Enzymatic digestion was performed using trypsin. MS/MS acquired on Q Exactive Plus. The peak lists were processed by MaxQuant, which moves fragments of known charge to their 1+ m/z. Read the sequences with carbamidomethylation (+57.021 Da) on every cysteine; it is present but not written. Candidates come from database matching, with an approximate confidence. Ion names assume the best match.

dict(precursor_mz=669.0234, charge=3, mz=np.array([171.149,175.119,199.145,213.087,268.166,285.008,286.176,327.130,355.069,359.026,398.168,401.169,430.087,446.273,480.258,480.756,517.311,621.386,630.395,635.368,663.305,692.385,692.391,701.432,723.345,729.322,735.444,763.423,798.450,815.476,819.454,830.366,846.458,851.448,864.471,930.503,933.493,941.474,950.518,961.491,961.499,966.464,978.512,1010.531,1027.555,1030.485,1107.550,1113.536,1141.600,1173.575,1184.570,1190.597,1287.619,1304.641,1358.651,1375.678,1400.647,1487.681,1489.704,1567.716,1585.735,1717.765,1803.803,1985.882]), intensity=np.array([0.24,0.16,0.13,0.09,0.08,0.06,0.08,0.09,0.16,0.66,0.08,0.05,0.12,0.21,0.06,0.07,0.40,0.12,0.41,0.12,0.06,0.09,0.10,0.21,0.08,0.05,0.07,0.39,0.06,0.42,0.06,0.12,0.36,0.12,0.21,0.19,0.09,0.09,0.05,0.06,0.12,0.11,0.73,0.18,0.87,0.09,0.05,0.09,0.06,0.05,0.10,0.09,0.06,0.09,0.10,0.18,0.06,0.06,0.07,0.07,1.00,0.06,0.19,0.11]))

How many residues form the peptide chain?
19 residues in total.

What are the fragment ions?
175.119: y(1) +R | 446.273: y(4) +GTL | 517.311: y(5) +A | 630.395: y(6) +L | 701.432: y(7) +A | 815.476: y(8) +N | 930.503: y(9) +D | 1027.555: y(10) +P | 1141.600: y(11) +N | 635.368: b(5) | 692.385: b(6) +G | 763.423: b(7) +A | 864.471: b(8) +T | 978.512: b(9) +N | 1190.597: b(11) +PD | 1304.641: b(12) +N | 1375.678: b(13) +A | 798.450: y(8)-NH3 | 1010.531: y(10)-NH3 | 846.458: b(8)-H2O | 961.491: b(9)-NH3 | 480.756: b(9)-H2O++ | 1173.575: b(11)-NH3 | 1287.619: b(12)-NH3 | 1358.651: b(13)-NH3 | 950.518: a(9) | 213.087: PD internal | 327.130: NPD internal | 398.168: PDNA internal

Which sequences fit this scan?
HRDLLGATNPDNALAGTLR
Certainty: 0.99

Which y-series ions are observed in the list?
y1, y4, y5, y6, y7, y8, y9, y10 and y11.

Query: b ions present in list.
b5, b6, b7, b8, b9, b11, b12 and b13.

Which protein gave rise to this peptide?
Nucleoside diphosphate kinase (ndk, A0A4Q2ECW4), residues 86 to 104.

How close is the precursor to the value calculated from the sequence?
A theoretical m/z of 669.0240 puts the error at -0.9 ppm.